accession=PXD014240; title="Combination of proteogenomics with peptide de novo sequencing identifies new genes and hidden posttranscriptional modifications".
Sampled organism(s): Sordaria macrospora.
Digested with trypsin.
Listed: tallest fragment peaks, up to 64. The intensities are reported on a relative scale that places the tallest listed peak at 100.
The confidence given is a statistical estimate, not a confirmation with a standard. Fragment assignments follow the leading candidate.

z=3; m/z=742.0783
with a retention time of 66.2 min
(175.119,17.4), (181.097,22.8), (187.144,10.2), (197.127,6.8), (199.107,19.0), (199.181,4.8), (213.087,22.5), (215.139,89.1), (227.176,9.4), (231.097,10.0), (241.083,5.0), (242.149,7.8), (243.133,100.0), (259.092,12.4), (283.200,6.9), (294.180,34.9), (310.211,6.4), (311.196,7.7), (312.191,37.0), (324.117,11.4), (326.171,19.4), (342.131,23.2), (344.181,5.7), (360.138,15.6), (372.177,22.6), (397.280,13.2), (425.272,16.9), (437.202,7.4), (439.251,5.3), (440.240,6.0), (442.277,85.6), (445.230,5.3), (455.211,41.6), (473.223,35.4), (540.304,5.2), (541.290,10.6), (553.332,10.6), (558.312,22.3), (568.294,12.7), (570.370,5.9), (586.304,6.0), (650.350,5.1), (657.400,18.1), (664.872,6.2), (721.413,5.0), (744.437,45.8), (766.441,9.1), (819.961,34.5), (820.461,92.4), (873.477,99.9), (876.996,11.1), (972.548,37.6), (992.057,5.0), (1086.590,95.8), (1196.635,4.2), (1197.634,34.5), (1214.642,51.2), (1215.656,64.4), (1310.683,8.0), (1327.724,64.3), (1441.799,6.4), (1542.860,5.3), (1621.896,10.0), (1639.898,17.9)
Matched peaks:
175.119	y1
181.097	internal PT-H2O
199.107	internal PT
199.181	internal IL-CO
213.087	internal ET-H2O
215.139	a2
227.176	internal IL
231.097	internal ET
241.083	internal EE-H2O
242.149	internal LQ
243.133	b2
259.092	internal EE
294.180	internal TLP-H2O
312.191	internal TLP
342.131	internal EET-H2O
344.181	a3
360.138	internal EET
372.177	b3
425.272	internal LPTI
442.277	y4
445.230	a4
455.211	b4-H2O
473.223	b4
553.332	internal PTILQ
558.312	a5
568.294	b5-H2O
570.370	y5
586.304	b5
657.400	y6
744.437	y7
819.961	y15²⁺
873.477	y8
972.548	y9
1086.590	y10
1196.635	y11-H2O
1197.634	y11-NH3
1214.642	y11
1327.724	y12
1621.896	y15-NH3
Best hit: LEETLPTILQNVESSKPAVR
Match confidence: almost certain
Also possible: none found
Modifications: none
Molecular formula: C97H166N26O33
Theoretical neutral mass: 2223.2111 Da
Precursor mass error: +0.9 ppm
Share of listed intensity explained: 77%
Bonds covered: 14 of 19
Species: Sordaria macrospora
Order taken from the database: L1-E2, P6-I8, P17-V19